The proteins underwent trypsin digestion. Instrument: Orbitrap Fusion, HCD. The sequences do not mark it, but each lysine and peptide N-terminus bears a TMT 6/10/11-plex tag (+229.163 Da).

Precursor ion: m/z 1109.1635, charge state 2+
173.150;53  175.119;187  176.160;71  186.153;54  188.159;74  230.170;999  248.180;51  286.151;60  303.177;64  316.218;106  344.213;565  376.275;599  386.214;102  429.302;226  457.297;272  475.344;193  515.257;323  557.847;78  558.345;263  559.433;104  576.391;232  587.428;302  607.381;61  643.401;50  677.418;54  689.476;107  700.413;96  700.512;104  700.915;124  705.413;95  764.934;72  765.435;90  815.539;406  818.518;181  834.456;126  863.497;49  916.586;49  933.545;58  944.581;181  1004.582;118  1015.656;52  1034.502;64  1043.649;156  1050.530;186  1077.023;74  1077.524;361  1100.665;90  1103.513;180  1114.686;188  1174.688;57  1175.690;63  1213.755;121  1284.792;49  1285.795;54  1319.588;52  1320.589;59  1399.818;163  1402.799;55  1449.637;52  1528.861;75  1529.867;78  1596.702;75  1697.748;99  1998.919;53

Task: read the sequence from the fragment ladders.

Since the precursor at m/z 1109.1635 has charge 2+, its neutral mass is 2216.312 Da.

y series read C-terminus first; origin at water plus a proton (19.018):
y1 376.275: +357.257 = K(+229.16)
y2 475.344: +99.069 = V
y3 576.391: +101.047 = T
y4 689.476: +113.085 = L/I
y5 818.518: +129.042 = E
y6 933.545: +115.027 = D
y7 1004.582: +71.037 = A
y9 1174.688: +170.106 = a gap that could be A + V, or G + L/I
y11 1402.799: +228.111 = a gap that could be D + L/I, or E + V, or M + P
Last y ion to whole peptide (MH+): 814.52 = an unresolved gap

Take a proton (1.007) as the start and read the b series from the N-terminus:
b1 587.428: +586.421 = K(+229.16) with the terminal +229.16
b2 700.512: +113.084 = L/I
b3 815.539: +115.027 = D
b4 944.581: +129.042 = E
b5 1043.649: +99.068 = V
b6 1114.686: +71.037 = A
b7 1213.755: +99.069 = V
b8 1284.792: +71.037 = A
b9 1399.818: +115.026 = D
b10 1528.861: +129.043 = E

This spectrum was matched to KIDEVAVADELTVK, which has a computed mass of 2216.324 Da. The ladders do not distinguish L from I.

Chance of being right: 0.90
Assignments:
- 230.17: tag ion
- 376.28: y1
- 475.34: y2
- 559.43: a1
- 576.39: y3
- 587.43: b1
- 607.38: b7^2
- 689.48: y4
- 700.41: b9^2
- 700.51: b2
- 700.92: b9^2+i
- 764.93: b10^2
- 765.44: b10^2+i
- 815.54: b3
- 818.52: y5
- 916.59: a4
- 933.55: y6
- 944.58: b4
- 1004.58: y7
- 1015.66: a5
- 1043.65: b5
- 1100.67: precursor-NH3^2
- 1114.69: b6
- 1174.69: y9
- 1175.69: y9+i
- 1213.76: b7
- 1284.79: b8
- 1285.80: b8+i
- 1399.82: b9
- 1402.80: y11
- 1528.86: b10
- 1529.87: b10+i
Likely co-fragmented peptide: NITFETDMSAALDEM[Oxidation]QR (2+, m/z 1109.02): y1 175.12, y2 303.18, b2 457.30, b3 558.35, b4 705.41, b5 834.46, b7 1050.53